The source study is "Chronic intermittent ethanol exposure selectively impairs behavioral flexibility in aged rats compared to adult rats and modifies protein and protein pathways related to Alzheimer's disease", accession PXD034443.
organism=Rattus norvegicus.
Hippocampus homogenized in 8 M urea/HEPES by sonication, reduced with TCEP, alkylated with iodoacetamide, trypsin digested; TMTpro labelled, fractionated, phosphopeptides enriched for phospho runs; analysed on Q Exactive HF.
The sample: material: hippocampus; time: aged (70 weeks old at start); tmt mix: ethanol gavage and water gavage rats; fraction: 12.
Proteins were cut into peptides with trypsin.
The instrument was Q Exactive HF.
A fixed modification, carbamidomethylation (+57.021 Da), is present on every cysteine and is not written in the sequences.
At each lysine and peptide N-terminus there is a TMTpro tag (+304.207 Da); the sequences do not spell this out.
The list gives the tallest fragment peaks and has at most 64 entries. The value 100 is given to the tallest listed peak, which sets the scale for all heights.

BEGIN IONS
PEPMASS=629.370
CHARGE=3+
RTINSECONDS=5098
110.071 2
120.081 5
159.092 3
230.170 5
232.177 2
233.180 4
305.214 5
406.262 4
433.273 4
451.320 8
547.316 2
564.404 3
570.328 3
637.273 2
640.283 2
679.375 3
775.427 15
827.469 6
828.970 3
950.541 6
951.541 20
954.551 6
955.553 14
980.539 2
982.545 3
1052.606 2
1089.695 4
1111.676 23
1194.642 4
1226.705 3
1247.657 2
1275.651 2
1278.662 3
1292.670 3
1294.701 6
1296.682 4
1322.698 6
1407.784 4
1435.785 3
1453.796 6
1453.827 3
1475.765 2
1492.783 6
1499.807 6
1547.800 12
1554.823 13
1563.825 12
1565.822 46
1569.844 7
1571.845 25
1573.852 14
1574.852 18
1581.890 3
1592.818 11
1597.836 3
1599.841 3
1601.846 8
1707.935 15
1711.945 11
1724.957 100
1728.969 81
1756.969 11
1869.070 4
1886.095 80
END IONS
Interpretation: QNLDGLLNQLK and a sodium ion in place of a proton (+21.982 Da), position not fixed by the fragments
Certainty: 40%
Observed mass: 1885.088 Da
Annotated peaks: precursor 1886.10, y1 451.32, b9 1322.70, a9 1294.70, cleaved tag 305.21, y7 1089.70, b8 1194.64, b1 433.27, a10 1407.78, b10 1435.79, y8 1226.71, y2 564.40, y10 1453.83, b2 547.32